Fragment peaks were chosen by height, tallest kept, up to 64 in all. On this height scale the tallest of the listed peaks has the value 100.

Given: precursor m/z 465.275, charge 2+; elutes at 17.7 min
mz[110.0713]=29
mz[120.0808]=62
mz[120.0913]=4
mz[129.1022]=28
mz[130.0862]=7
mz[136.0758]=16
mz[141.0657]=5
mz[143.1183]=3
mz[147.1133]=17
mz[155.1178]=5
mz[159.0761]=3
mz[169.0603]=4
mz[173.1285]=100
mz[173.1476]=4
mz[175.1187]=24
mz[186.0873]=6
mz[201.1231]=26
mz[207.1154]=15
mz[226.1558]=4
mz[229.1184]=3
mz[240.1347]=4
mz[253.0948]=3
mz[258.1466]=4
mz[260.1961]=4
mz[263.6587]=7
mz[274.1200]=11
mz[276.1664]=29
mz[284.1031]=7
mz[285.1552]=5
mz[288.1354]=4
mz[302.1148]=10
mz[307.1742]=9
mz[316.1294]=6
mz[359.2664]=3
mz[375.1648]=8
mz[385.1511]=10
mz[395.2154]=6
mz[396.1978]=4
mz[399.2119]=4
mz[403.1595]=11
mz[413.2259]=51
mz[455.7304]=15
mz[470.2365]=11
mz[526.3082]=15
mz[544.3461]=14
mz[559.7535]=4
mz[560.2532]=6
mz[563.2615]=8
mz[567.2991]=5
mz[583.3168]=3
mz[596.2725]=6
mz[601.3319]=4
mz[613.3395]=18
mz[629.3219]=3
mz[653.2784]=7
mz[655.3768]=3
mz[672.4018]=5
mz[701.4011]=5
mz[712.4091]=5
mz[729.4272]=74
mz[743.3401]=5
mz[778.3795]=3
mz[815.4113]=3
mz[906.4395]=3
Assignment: SLGQGQVIK
Assignment confidence: 0.99
Alternatives: none close
PTMs: none
Molecular formula: C40H72N12O13
Monoisotopic mass: 928.5342 Da
Explained intensity: 38%
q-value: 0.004
Protein: Peptidyl-prolyl cis-trans isomerase FKBP5 (Fkbp5, Q64378)
Residues: 80-88
Organism: Mus musculus
Fragment ions:
y1-H2O	129.1022
y1-NH3	130.0862
y1	147.1133
a2	173.1285
b2	201.1231
b3-H2O	240.1347
b3	258.1466
y2	260.1961
int. GQV	285.1552
y3	359.2664
y5	544.3461
y6-NH3	655.3768
y6	672.4018
y7-NH3	712.4091
y7	729.4272

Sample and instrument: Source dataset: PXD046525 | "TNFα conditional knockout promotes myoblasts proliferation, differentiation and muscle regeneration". Sample species: Mus musculus. Sample details: material: primary myoblasts; genotype: floxed control (Tnf flox); time: 2 days differentiation; extract: cytoplasmic protein fraction. Digestion of the proteins employed trypsin. Peptides were fragmented with HCD and the spectra were recorded on Orbitrap Exploris 480.